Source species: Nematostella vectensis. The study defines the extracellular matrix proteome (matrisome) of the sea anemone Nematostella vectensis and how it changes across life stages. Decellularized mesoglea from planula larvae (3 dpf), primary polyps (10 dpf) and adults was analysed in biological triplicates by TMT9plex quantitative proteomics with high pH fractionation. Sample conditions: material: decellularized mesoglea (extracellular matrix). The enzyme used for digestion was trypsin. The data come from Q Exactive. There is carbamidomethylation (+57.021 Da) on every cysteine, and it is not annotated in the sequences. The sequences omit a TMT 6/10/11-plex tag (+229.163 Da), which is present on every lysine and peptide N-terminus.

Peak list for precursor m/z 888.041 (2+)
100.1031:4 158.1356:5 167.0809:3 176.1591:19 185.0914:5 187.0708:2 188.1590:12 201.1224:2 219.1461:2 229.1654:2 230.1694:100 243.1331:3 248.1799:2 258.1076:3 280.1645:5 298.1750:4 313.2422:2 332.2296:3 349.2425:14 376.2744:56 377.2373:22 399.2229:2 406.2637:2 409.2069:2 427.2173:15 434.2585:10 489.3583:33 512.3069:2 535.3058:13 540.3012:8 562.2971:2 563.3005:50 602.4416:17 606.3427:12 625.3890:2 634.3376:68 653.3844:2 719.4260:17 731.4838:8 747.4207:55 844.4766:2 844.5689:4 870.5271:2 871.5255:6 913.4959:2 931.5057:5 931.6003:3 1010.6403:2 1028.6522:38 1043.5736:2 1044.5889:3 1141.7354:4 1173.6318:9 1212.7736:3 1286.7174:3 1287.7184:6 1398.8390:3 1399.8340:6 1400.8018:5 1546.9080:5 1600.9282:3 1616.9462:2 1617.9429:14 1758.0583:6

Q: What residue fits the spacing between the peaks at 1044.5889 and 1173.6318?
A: Subtraction gives 129.0429, which matches the residue mass of glutamate (E) (129.0426).

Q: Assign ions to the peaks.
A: whole tag (230.17); b(4) (634.34); y(1) (376.27); b(5) (747.42); b(3) (563.30); y(7) (1028.65); y(2) (489.36); b(1) (377.24); y(3) (602.44); a(5) (719.43); PSLE internal (427.22); a(1) (349.24); a(3) (535.31); a(4) (606.34); b(2) (434.26); b(9) (1173.63); y(4) (731.48); PSLEI internal (540.30); b(7) (931.51); LPS-H2O internal (280.16); PS internal (185.09); y(8) (1141.74); LPS internal (298.18); y(5) (844.57); GEA internal (258.11); y(6) (931.60); PS-H2O internal (167.08); b(8) (1044.59); y(9) (1212.77); LE internal (243.13); b(10) (1286.72); y(11) (1398.84); PSLEIL internal (653.38); y(7)-H2O (1010.64); b(6) (844.48); GE internal (187.07); b(7)-H2O (913.50); a(2) (406.26); SL internal (201.12)

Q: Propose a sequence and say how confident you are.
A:
* FGEALPSLEILK - 0.99

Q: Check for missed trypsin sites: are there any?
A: No, none.

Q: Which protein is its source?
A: VWFA domain-containing protein (NEMVEDRAFT_v1g207953, A7S7E3), residues 1856 to 1867.